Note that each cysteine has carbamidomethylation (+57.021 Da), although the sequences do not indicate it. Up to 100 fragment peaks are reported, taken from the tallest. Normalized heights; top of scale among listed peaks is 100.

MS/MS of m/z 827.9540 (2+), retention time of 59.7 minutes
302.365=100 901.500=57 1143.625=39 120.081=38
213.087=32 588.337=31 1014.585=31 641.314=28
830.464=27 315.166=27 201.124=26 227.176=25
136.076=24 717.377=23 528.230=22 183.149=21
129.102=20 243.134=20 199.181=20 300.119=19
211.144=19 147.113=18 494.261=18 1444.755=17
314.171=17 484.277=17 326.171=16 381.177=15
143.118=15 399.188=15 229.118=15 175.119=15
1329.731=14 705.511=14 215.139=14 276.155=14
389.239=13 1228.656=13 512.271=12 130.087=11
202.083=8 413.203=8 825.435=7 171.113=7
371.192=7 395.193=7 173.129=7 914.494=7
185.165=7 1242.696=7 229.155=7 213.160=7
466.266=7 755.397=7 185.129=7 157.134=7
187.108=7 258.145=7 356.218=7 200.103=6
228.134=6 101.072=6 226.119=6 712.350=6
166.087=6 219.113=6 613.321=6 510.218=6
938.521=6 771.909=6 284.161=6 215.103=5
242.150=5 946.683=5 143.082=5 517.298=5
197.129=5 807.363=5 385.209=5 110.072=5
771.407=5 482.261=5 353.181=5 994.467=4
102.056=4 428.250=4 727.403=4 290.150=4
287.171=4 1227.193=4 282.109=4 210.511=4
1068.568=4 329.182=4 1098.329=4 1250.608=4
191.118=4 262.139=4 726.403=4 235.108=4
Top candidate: LPDSVELAIEAQLEK
Probability: 99%
Chemical formula: C73H123N17O26 | Monoisotopic mass: 1653.8825 Da | Error: +6.6 ppm | Backbone bonds with an ion: 14 of 14 | Protein's organism: Legionella pneumophila
Assignments: y8 = 901.500; y10 = 1143.625; y5 = 588.337; y9 = 1014.585; b6 = 641.314; y7 = 830.464; y6 = 717.377; int PDSVE = 528.230; a2 = 183.149; y1-H2O = 129.102; int PDS = 300.119; b2 = 211.144; y1 = 147.113; b5-H2O = 494.261; y13 = 1444.755; int ELA = 314.171; a5 = 484.277; b3 = 326.171; int PDSV = 399.188; y12 = 1329.731; y2 = 276.155; y3 = 389.239; b5 = 512.271; y1-NH3 = 130.087; b4 = 413.203; b8 = 825.435; int QLE = 371.192; b4-H2O = 395.193; y11 = 1242.696; y2-H2O = 258.145; Q immonium = 101.072; a6 = 613.321; b9 = 938.521; y14++ 13C = 771.909; y4 = 517.298; a4 = 385.209; y14++ = 771.407; int QLE-H2O = 353.181; E immonium = 102.056; int PDS-H2O = 282.109

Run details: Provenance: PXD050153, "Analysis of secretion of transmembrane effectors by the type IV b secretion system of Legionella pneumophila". Sampled organism(s): Legionella pneumophila. The digestion used trypsin. Instrument: Q Exactive, HCD.